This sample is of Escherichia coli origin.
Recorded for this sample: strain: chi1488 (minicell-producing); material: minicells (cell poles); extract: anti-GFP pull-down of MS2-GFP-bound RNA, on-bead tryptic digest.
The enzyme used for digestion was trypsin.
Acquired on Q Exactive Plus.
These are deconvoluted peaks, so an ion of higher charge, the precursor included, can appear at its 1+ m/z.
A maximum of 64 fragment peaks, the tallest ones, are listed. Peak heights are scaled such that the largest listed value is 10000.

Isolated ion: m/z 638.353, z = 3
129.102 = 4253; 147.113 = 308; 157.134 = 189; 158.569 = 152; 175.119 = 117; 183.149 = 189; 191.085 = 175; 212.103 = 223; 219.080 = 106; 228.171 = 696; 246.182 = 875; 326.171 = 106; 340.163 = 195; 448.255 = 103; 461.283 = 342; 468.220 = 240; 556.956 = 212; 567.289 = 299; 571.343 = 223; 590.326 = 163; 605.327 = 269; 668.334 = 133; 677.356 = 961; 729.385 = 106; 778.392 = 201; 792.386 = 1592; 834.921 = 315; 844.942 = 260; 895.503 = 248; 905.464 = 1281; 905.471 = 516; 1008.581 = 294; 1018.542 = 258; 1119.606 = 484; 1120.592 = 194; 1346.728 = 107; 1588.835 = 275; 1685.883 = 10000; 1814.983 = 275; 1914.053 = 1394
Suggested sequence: VKPNQQVTIIDSEGKTR (prob. 99%)
Share of listed intensity explained: 62% | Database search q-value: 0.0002 | Protein: Large ribosomal subunit assembly factor BipA (bipA, P0A3B3) | Taxon: Escherichia coli | Precursor neutral mass: 1912.037 Da | Stretches of unproven order: N4-Q5, Q6-V7, G14-T16
Explained peaks:
129.102 = 4253 [?]; 147.113 = 308 [?]; 157.134 = 189 [?]; 158.569 = 152 [?]; 175.119 = 117 [y1]; 183.149 = 189 [?]; 191.085 = 175 [?]; 212.103 = 223 [PN internal]; 219.080 = 106 [?]; 228.171 = 696 [b2]; 246.182 = 875 [?]; 326.171 = 106 [?]; 340.163 = 195 [PNQ internal]; 448.255 = 103 [b8++]; 461.283 = 342 [y4]; 468.220 = 240 [PNQQ internal]; 556.956 = 212 [?]; 567.289 = 299 [PNQQV internal]; 571.343 = 223 [?]; 590.326 = 163 [y5]; 605.327 = 269 [y16+++]; 668.334 = 133 [PNQQVT internal]; 677.356 = 961 [y6]; 729.385 = 106 [y13-NH3++]; 778.392 = 201 [?]; 792.386 = 1592 [y7]; 834.921 = 315 [?]; 844.942 = 260 [?]; 895.503 = 248 [b8]; 905.464 = 1281 [?]; 905.471 = 516 [y8]; 1008.581 = 294 [b9]; 1018.542 = 258 [y9]; 1119.606 = 484 [y10]; 1120.592 = 194 [?]; 1346.728 = 107 [y12]; 1588.835 = 275 [y14]; 1685.883 = 10000 [y15]; 1814.983 = 275 [?]; 1914.053 = 1394 [?]